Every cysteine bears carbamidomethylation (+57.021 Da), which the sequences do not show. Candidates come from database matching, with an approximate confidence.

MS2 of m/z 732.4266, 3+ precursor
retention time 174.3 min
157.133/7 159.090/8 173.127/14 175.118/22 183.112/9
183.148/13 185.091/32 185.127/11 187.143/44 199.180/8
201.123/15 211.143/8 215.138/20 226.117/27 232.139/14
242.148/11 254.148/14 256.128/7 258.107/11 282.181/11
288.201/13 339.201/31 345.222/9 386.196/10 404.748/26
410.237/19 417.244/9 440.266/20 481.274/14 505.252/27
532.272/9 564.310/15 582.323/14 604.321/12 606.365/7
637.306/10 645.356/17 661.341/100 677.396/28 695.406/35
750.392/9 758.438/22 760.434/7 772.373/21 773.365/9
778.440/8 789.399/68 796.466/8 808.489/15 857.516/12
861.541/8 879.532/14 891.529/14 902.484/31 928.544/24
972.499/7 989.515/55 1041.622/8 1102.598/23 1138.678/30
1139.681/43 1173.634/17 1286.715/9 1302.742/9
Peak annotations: {"y_1+": 175.118, "y_2+": 232.139, "y_3+": 345.222, "y_4+": 505.252, "y_5+": 604.321, "y_6+": 661.341, "y_7+": 789.399, "y_8+": 902.484, "y_9+": 989.515, "y_10+": 1102.598, "y_11+": 1173.634, "y_12+": 1286.715, "b_2+": 215.138, "b_7+": 695.406, "y_7-NH3+": 772.373, "b_7-H2O+": 677.396, "b_8-H2O+": 778.440, "b_9-H2O+": 891.529, "a_2+": 187.143, "int LA-CO": 157.133, "int LS-CO": 173.127, "int LS-H2O": 183.112, "int LP-CO": 183.148, "int LA": 185.127, "int LS": 201.123, "int LP": 211.143, "int PQ": 226.117, "int QL": 242.148, "int LPQ": 339.201, "int PQLA": 410.237, "int PQLAA": 481.274, "int PQLAAT": 582.323}
Putative peptide: TLPQLAATIIALSLQGVCLGR
Match probability: 99%
PTMs: only the fixed ones
Elemental formula: C97H171N27O28S
Mass error: +3.3 ppm
Share of listed intensity explained: 62%
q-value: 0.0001
From protein: Zinc transporter ZIP12 (Slc39a12, Q5FWH7)
Location: 203-223
Species: Mus musculus
Residues whose order the peaks leave open: T1-L2, P3-A7, T8-I9

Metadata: Derived from Mus musculus. The sample: genotype: wild type. The proteins underwent trypsin digestion. The spectra come from Q Exactive Plus, and fragmentation was by HCD.